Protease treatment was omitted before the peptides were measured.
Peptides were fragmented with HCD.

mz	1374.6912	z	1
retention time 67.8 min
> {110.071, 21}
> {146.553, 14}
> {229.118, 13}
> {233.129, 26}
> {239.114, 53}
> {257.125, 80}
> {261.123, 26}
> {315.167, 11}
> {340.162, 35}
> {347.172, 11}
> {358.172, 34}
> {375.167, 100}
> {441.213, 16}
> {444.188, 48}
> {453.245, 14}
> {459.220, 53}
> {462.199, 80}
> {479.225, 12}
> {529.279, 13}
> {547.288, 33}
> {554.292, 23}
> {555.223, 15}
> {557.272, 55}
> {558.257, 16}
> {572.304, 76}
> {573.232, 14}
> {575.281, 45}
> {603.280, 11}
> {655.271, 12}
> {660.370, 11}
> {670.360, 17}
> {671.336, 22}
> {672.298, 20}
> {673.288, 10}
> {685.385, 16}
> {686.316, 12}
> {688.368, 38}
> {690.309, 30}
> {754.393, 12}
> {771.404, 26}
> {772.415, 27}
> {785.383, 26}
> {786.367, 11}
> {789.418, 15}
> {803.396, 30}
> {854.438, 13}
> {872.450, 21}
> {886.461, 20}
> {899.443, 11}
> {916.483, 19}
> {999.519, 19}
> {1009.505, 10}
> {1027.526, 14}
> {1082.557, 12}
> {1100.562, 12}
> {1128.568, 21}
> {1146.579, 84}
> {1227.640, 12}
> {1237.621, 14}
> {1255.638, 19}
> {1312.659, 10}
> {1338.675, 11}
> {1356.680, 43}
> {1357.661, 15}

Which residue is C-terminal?
Threonine, written T.

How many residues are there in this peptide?
Length: 12 residues.

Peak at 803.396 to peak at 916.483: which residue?
gap=113.087; residue=leucine or isoleucine (L/I); residue mass=113.084

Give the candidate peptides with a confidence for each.
VEPYNSILTTHT (almost certain)

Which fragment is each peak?
110.07 = imm H; 229.12 = b_2; 233.13 = PY-CO internal; 239.11 = y_2-H2O; 257.13 = y_2; 261.12 = PY internal; 315.17 = NSI internal; 340.16 = y_3-H2O; 358.17 = y_3; 375.17 = PYN internal; 441.21 = y_4-H2O; 453.25 = LTTH internal; 459.22 = y_4; 462.20 = PYNS internal; 572.30 = y_5; 575.28 = a_5; 603.28 = b_5; 672.30 = b_6-H2O; 673.29 = b_6-NH3; 685.39 = y_6; 688.37 = PYNSIL internal; 690.31 = b_6; 772.42 = y_7; 785.38 = b_7-H2O; 786.37 = b_7-NH3; 803.40 = b_7; 886.46 = y_8; 899.44 = b_8-NH3; 916.48 = b_8; 999.52 = b_9-H2O; 1100.56 = b_10-H2O; 1128.57 = y_10-H2O; 1146.58 = y_10; 1227.64 = a_11; 1237.62 = b_11-H2O; 1255.64 = b_11; 1356.68 = prec-H2O; 1357.66 = prec-NH3

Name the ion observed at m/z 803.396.
m/z 803.396 is b_7: the first 7 residues (VEPYNSI), charge 1+.